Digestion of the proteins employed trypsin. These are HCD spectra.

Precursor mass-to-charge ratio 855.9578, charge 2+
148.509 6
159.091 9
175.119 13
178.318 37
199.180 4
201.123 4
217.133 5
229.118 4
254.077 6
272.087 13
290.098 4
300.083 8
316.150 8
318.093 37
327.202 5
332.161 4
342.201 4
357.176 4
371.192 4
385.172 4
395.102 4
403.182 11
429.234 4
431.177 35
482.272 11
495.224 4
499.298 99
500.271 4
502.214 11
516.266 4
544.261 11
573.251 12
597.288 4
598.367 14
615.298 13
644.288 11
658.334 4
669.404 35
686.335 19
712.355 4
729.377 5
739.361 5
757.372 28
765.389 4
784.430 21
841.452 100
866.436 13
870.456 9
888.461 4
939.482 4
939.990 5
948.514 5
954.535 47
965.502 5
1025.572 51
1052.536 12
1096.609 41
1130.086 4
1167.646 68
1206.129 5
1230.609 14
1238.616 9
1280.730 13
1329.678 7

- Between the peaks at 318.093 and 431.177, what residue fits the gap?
  Gap of 113.084 observed, consistent with residue mass 113.084 for leucine or isoleucine (L/I).

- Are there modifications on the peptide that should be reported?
  Nope.

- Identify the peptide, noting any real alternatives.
  DSDLIAAALGDAVPQVR
Chance of being right: 99%

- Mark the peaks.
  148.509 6 none
159.091 9 none
175.119 13 y1
178.318 37 none
199.180 4 none
201.123 4 internal-DL-CO
217.133 5 none
229.118 4 internal-DL
254.077 6 none
272.087 13 none
290.098 4 a3
300.083 8 b3-H2O
316.150 8 internal-SDL
318.093 37 b3
327.202 5 internal-IAAA
332.161 4 none
342.201 4 internal-DLI
357.176 4 internal-ALGD
371.192 4 none
385.172 4 none
395.102 4 none
403.182 11 a4
429.234 4 internal-SDLI
431.177 35 b4
482.272 11 y4-NH3
495.224 4 none
499.298 99 y4
500.271 4 none
502.214 11 none
516.266 4 a5
544.261 11 b5
573.251 12 none
597.288 4 b6-H2O
598.367 14 y5
615.298 13 b6
644.288 11 none
658.334 4 none
669.404 35 y6
686.335 19 b7
712.355 4 none
729.377 5 a8
739.361 5 b8-H2O
757.372 28 b8
765.389 4 none
784.430 21 y7
841.452 100 y8
866.436 13 none
870.456 9 b9
888.461 4 none
939.482 4 none
939.990 5 none
948.514 5 none
954.535 47 y9
965.502 5 none
1025.572 51 y10
1052.536 12 none
1096.609 41 y11
1130.086 4 none
1167.646 68 y12
1206.129 5 none
1230.609 14 none
1238.616 9 none
1280.730 13 y13
1329.678 7 none

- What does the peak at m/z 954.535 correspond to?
  At m/z 954.535: y9, corresponding to the last 9 residues (LGDAVPQVR), charge 1+.

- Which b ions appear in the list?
  b3, b4, b5, b6, b7, b8 and b9.

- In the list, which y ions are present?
  y1, y4, y5, y6, y7, y8, y9, y10, y11, y12 and y13.

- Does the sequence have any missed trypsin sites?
  Zero missed sites.